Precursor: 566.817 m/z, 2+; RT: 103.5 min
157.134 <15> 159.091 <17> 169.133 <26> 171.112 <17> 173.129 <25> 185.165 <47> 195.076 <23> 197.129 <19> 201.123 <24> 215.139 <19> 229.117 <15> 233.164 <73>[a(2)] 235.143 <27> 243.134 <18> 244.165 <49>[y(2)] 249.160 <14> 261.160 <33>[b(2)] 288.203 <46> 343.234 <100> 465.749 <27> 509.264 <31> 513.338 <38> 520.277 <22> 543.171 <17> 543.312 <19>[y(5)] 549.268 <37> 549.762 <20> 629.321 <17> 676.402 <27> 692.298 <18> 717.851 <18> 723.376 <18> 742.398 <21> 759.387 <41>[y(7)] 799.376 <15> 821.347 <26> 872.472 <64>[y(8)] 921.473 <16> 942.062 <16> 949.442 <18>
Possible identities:
#1 FLLSEGEIPK [0.90]
Mods: none
Formula: C53H85N11O16
Monoisotopic mass: 1131.6176 Da
Bond coverage: 4 of 9
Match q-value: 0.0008
Source protein: Tryptophan synthase beta chain 2 (trpB2, O67409)
Species: Aquifex aeolicus
Measured neutral mass: 1131.619 Da
Stretches of unproven order: F1-L2, S4-E5, G6-I8, P9-K10

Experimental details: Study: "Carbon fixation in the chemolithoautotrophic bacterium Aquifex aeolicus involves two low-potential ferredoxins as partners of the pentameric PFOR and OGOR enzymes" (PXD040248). Taxon: Aquifex aeolicus. Experimental condition: strain: VF5; material: cells; medium: SME mineral medium with H2/CO2 and thiosulfate; time: late exponential phase; extract: soluble fraction. Proteins were cut into peptides with trypsin. Spectra from Q Exactive, fragmentation method HCD.